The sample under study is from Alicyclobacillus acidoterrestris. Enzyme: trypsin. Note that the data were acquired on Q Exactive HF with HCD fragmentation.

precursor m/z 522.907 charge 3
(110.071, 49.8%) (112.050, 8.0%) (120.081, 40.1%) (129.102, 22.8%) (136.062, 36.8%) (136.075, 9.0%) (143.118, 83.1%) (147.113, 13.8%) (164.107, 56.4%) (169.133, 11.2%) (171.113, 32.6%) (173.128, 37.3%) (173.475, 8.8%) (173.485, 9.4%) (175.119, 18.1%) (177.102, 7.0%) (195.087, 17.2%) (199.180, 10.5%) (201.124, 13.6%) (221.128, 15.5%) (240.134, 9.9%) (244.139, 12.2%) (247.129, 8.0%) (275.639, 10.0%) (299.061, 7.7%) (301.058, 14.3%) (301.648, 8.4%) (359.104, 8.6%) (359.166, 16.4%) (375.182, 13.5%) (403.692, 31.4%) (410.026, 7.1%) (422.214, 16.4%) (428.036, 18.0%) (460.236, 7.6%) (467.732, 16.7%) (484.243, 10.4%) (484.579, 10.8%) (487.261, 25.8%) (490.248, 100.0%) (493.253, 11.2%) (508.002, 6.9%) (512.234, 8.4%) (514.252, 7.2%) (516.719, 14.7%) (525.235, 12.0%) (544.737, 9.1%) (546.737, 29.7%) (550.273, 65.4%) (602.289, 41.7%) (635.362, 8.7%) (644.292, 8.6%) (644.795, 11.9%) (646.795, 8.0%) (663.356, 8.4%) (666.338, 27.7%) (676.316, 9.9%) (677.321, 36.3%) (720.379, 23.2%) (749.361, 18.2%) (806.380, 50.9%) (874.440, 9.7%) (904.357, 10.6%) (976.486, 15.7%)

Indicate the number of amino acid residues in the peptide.
14 amino acid residues.

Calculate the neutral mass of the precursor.
First m/z − 1.00728, then × 3: 1565.699 Da.

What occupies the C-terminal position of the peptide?
Arginine, written R.

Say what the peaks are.
490.248: p-H3PO4+++, 143.118: int GL-CO, 550.273: b6, 806.380: y7-H3PO4, 110.071: H immonium, 602.289: y5-H3PO4, 120.081: F immonium, 171.113: int GL, 403.692: y7-H3PO4++, 666.338: y13-H3PO4++, 487.261: y4-H3PO4, 720.379: b8, 749.361: y6-H3PO4, 175.119: y1, 195.087: b2, 359.166: y3-H3PO4, 422.214: b4, 976.486: y9-H3PO4, 375.182: y6-H3PO4++, 244.139: y2-H3PO4, 493.253: b5, 904.357: y7, 275.639: b6++, 635.362: a7, 301.648: y5-H3PO4++, 663.356: b7, 247.129: b5++, 460.236: y8-H3PO4++

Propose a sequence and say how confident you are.
HGLNAGLGFDKDS[Phospho]R
Estimated confidence: 0.99

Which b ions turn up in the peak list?
b2, b4, b5, b6, b7 and b8.

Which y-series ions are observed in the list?
y1 and y7.

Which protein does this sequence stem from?
Adenylyl-sulfate kinase (cysC, A0A9E6ZX63), residues 65 to 78.

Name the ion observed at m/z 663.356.
m/z 663.356, ion b7, the first 7 residues (HGLNAGL), charge 1+.